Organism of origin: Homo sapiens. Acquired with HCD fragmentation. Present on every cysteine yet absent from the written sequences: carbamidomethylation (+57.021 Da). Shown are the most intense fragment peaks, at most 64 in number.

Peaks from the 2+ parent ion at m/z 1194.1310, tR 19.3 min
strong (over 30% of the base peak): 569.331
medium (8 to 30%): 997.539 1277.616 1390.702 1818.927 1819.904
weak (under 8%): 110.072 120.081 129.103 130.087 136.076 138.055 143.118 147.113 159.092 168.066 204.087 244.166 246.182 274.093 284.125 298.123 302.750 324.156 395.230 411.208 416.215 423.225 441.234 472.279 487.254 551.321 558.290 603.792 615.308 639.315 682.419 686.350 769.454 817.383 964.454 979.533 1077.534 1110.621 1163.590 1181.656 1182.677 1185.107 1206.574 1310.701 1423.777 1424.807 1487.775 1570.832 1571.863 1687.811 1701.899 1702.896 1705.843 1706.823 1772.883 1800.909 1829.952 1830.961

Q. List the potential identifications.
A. KGTEAAGAMFLEAIPMSIPPEVK - very likely, 90%

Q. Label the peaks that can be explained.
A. F immonium = 120.081, y1-H2O+ = 129.103, y1-NH3+ = 130.087, y1+ = 147.113, y2+ = 246.182, int PPE = 324.156, int SIPP = 395.230, b4+ = 416.215, int PPEV = 423.225, y4+ = 472.279, b5+ = 487.254, y5-H2O+ = 551.321, b6+ = 558.290, y5+ = 569.331, b12++ = 603.792, b7+ = 615.308, b13++ = 639.315, y6+ = 682.419, b8+ = 686.350, y7+ = 769.454, b9+ = 817.383, b10+ = 964.454, y9-H2O+ = 979.533, y9+ = 997.539, b11+ = 1077.534, y10+ = 1110.621, y11+ = 1181.656, parent-H2O++ = 1185.107, b12+ = 1206.574, b13+ = 1277.616, y12+ = 1310.701, b14+ = 1390.702, y13+ = 1423.777, b15+ = 1487.775, y14+ = 1570.832, b17-H2O+ = 1687.811, y15+ = 1701.899, y15+ M+1 = 1702.896, b17+ = 1705.843, b18-H2O+ = 1800.909, b18+ = 1818.927, y17+ = 1829.952, y17+ M+1 = 1830.961

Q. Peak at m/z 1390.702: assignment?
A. The ion b14+ gives the peak at m/z 1390.702; it corresponds to the first 14 residues (KGTEAAGAMFLEAI), charge 1+.

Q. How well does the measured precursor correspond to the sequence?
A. With a calculated m/z of 1194.1211, the error comes to +8.3 ppm.

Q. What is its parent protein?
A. Alpha-1-antitrypsin (SERPINA1, P01009), residues 367 to 389.